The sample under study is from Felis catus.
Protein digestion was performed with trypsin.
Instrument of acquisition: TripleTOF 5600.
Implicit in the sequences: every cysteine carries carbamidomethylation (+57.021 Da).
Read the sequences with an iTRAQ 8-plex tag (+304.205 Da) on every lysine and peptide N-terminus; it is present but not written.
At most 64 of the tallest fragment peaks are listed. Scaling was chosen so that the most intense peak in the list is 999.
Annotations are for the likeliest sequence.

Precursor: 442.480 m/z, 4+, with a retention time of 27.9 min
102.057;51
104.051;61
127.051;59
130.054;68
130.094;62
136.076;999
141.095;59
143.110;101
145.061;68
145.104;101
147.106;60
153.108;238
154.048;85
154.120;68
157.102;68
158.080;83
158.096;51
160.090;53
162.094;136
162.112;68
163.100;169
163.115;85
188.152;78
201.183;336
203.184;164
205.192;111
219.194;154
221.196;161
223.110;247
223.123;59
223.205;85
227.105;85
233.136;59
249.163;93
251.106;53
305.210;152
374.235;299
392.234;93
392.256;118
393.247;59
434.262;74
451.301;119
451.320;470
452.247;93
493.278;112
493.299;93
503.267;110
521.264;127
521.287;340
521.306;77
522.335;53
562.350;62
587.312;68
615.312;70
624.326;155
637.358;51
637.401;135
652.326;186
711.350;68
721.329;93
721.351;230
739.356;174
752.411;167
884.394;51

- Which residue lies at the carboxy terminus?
  K, that is, lysine.

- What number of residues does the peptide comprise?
  The peptide has 10 residues.

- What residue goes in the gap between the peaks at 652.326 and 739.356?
  The two peaks differ by 87.030; this matches serine (S), residue mass 87.032.

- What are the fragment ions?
  y_1 = 451.320; y_4 = 752.411; b_2 = 521.287; b_3 = 652.326; b_4 = 739.356; y_2-18 = 562.350; y_8-17^2 = 615.312; b_2-18 = 503.267; b_4-18 = 721.351; a_2 = 493.299; a_3 = 624.326; imm. M = 104.051; imm. Y = 136.076; whole tag = 305.210

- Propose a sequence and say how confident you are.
  SEMSYIDGEK (0.99)

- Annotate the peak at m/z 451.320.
  The peak at m/z 451.320 belongs to y_1, i.e. the last residue (K), charge 1+.